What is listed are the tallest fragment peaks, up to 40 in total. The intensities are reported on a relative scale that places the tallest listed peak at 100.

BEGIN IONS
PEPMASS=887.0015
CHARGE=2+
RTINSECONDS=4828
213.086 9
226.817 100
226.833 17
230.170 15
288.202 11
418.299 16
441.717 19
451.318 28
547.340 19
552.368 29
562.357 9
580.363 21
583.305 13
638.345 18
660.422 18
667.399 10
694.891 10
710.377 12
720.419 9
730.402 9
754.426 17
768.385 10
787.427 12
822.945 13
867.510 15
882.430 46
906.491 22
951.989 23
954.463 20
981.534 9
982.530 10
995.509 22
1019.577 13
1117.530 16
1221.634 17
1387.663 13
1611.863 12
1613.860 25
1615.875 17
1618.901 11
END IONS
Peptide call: (tmtpro)-LELMDISDTK(tmtpro)
ID confidence: almost certain
PTMs: a TMTpro tag on the N-terminus and a TMTpro tag on K10
Explained intensity: 29%
Bond coverage: 9 of 9
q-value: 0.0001
Protein match: Uncharacterized protein (Bd2436, Q6MKF8)
Location: 315-324
Taxon: Bdellovibrio bacteriovorus
Annotation: 451.32 = y1; 552.37 = y2; 667.40 = y3; 754.43 = y4; 867.51 = y5; 982.53 = y6; 418.30 = b1; 547.34 = b2; 660.42 = b3; 906.49 = b5; 1019.58 = b6; 1221.63 = b8

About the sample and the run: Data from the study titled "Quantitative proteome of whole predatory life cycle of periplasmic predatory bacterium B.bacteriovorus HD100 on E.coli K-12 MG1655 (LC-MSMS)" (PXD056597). Sample organism: Bdellovibrio bacteriovorus HD100. Experimental condition: strain: HD100 and K-12 MG1655; material: cell pellet; genotype: wild type; medium: Ca/HEPES buffer. Proteins were proteolysed with trypsin. Instrument of acquisition: Orbitrap Fusion Lumos.